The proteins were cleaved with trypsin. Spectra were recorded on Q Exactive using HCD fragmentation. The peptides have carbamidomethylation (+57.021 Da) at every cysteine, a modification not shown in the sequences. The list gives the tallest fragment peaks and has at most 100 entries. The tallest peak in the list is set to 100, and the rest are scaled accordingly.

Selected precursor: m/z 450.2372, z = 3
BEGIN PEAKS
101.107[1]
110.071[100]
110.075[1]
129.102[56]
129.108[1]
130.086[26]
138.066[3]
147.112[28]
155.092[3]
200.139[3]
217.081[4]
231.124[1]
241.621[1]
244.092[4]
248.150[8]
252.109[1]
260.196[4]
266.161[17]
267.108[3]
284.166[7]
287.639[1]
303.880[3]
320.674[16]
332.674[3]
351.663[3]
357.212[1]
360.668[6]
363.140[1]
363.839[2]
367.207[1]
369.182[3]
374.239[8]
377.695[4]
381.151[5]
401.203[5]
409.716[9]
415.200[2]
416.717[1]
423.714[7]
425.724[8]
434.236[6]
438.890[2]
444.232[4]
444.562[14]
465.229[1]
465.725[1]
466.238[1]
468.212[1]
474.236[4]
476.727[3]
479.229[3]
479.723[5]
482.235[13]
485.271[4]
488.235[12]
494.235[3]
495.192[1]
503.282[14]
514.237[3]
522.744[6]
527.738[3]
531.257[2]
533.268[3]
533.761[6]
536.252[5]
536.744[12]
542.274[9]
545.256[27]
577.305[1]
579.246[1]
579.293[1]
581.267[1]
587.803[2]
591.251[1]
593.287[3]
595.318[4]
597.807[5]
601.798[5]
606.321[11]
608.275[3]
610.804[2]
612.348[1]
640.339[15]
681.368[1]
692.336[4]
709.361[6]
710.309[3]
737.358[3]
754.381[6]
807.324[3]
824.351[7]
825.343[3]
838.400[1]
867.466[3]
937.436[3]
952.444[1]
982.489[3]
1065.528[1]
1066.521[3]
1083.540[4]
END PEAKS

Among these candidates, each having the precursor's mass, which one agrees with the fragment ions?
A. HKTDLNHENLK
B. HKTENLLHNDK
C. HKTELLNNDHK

Selected: A, HKTDLNHENLK.

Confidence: 0.99
Ion assignments: 101.107 [immonium K]; 110.071 [immonium H]; 129.102 [y1-H2O]; 130.086 [y1-NH3]; 147.112 [y1]; 217.081 [internal TD]; 241.621 [b4++]; 244.092 [internal EN]; 248.150 [b2-H2O]; 252.109 [internal NH]; 260.196 [y2]; 266.161 [b2]; 267.108 [internal HE]; 320.674 [y5++]; 357.212 [y3-NH3]; 363.140 [internal NHE-H2O]; 367.207 [b3]; 369.182 [y6-NH3++]; 374.239 [y3]; 377.695 [y6++]; 381.151 [internal NHE]; 415.200 [b7-NH3++]; 423.714 [b7++]; 425.724 [y7-NH3++]; 434.236 [y7++]; 444.232 [precursor-H2O+++]; 444.562 [precursor-NH3+++]; 479.229 [b8-H2O++]; 479.723 [b8-NH3++]; 482.235 [b4]; 485.271 [y4-H2O]; 488.235 [b8++]; 494.235 [internal LNHE]; 495.192 [internal NHEN]; 503.282 [y4]; 533.268 [y9-H2O++]; 533.761 [y9-NH3++]; 536.252 [b9-H2O++]; 536.744 [b9-NH3++]; 542.274 [y9++]; 545.256 [b9++]; 577.305 [b5-H2O]; 593.287 [b10-NH3++]; 595.318 [b5]; 597.807 [y10-NH3++]; 601.798 [b10++]; 606.321 [y10++]; 640.339 [y5]; 681.368 [a6]; 692.336 [b6-NH3]; 709.361 [b6]; 737.358 [y6-NH3]; 754.381 [y6]; 867.466 [y7]; 982.489 [y8]; 1065.528 [y9-H2O]; 1066.521 [y9-NH3]; 1083.540 [y9]